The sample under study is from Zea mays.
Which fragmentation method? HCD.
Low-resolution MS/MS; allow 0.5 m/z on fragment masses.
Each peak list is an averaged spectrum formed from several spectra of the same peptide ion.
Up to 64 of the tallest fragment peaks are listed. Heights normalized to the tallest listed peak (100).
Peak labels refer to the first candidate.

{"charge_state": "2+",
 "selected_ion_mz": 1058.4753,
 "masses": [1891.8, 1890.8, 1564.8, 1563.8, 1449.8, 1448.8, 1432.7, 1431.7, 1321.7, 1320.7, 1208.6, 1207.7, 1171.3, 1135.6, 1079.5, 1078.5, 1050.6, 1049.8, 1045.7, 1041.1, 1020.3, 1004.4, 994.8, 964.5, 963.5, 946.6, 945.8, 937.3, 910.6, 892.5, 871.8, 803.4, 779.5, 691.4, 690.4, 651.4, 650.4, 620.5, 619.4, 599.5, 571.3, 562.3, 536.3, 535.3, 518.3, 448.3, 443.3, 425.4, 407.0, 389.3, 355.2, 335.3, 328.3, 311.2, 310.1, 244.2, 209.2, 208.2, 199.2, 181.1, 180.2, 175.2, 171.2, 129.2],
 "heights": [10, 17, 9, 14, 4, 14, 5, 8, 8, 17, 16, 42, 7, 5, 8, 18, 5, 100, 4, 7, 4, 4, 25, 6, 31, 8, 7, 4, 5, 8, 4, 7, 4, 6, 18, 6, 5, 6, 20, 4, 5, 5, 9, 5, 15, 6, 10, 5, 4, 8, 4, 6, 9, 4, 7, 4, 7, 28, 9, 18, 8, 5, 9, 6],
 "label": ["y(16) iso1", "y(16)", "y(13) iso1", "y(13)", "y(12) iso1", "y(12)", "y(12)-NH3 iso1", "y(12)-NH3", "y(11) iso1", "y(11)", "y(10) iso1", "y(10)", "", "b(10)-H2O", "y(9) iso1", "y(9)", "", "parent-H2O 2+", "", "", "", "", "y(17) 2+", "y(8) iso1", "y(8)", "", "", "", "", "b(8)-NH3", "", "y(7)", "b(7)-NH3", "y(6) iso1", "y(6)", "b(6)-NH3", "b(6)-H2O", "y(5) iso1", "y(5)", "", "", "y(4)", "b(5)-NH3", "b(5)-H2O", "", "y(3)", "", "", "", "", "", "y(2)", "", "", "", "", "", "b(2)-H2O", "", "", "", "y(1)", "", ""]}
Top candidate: QPPTEDQIEDC(cam)LAGNLC(cam)R
Confidence: 0.99
Chemical formula: C85H138N26O33S2 | Explained intensity: 72% | Bonds covered: 15 of 17